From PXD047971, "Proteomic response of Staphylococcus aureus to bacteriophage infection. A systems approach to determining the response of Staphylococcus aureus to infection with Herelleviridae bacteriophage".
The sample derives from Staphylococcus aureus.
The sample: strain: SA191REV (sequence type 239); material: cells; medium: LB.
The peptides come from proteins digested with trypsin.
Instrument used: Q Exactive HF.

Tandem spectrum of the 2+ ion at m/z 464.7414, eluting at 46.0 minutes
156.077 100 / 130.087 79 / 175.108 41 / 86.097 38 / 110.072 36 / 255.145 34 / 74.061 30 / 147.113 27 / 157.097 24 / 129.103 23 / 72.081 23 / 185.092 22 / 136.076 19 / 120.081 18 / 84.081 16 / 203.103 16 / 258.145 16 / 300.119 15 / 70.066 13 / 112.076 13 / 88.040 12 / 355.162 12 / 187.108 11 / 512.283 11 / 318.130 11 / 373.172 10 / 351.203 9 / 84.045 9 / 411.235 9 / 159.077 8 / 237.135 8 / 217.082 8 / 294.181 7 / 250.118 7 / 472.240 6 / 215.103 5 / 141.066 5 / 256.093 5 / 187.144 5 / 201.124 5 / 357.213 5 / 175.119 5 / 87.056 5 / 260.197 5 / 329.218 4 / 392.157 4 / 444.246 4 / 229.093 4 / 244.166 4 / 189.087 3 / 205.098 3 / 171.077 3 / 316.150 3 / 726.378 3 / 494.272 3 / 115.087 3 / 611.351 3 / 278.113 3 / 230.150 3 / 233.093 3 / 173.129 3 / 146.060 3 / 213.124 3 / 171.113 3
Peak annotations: 156.08 -> y1, 255.15 -> y2, 411.24 -> y4, 512.28 -> y5, 611.35 -> y6, 726.38 -> y7, 203.10 -> b2, 318.13 -> b3, 237.14 -> y2-H2O, 494.27 -> y5-H2O, 185.09 -> b2-H2O, 300.12 -> b3-H2O, 74.06 -> a1, 175.11 -> a2, 129.10 -> internal-GV-CO, 141.07 -> internal-TG-H2O, 157.10 -> internal-GV, 159.08 -> internal-TG, 173.13 -> internal-VT-CO, 187.11 -> internal-DV-CO, 189.09 -> internal-TD-CO, 201.12 -> internal-VT, 215.10 -> internal-DV, 217.08 -> internal-TD, 258.15 -> internal-VTG, 316.15 -> internal-TDV, 357.21 -> internal-VTGV, 373.17 -> internal-DVTG, 72.08 -> imm. V, 88.04 -> imm. D, 110.07 -> imm. H
Assignment: TTDVTGVVH
Probability: 99%
PTMs: none | Error: +2.2 ppm | Bonds covered: 6 of 8 | Protein: Elongation factor Tu (tuf, P64028) | Residues: 335-343 | Specificity: one end was not made by the enzyme | Residues whose order the peaks leave open: G6-V7